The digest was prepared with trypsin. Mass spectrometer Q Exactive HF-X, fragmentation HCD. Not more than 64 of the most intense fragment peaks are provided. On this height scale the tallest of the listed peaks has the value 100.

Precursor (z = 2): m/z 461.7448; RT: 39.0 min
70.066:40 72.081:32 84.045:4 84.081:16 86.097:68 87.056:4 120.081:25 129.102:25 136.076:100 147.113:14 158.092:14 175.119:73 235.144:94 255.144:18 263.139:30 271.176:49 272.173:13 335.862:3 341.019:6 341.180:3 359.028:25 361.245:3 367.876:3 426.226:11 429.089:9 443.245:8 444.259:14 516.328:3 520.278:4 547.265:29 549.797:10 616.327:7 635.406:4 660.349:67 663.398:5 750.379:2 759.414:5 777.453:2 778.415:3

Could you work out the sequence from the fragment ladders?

Neutral mass 921.475 Da (precursor m/z 461.7448, 2+).

y series, C-terminal residue first, counted from water plus a proton (19.018):
y1 175.119: +156.101 = R
y2 272.173: +97.054 = P
y4 444.259: +172.086 = possibly A + T
y5 547.265: +103.006 = C
y6 660.349: +113.084 = L/I
y7 759.414: +99.065 = V
Intact peptide (MH+) less the final y ion: 163.07 = Y

Combined: YVLC{172.086}PR. These steps give only the mass of each gap. L is written for L/I.

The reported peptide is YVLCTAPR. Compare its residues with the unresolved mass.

The gap of 172.086 is TA, calculated 172.085.
Calculated mass 921.474 Da; observed 921.475 Da.

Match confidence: very strong, 99%
Peak assignments: 70.066 = Imm-P, 72.081 = Imm-V, 86.097 = Imm-L/I, 136.076 = Imm-Y, 158.092 = y1-NH3, 175.119 = y1, 235.144 = a2, 255.144 = y2-NH3, 263.139 = b2, 272.173 = y2, 444.259 = y4, 547.265 = y5, 660.349 = y6, 759.414 = y7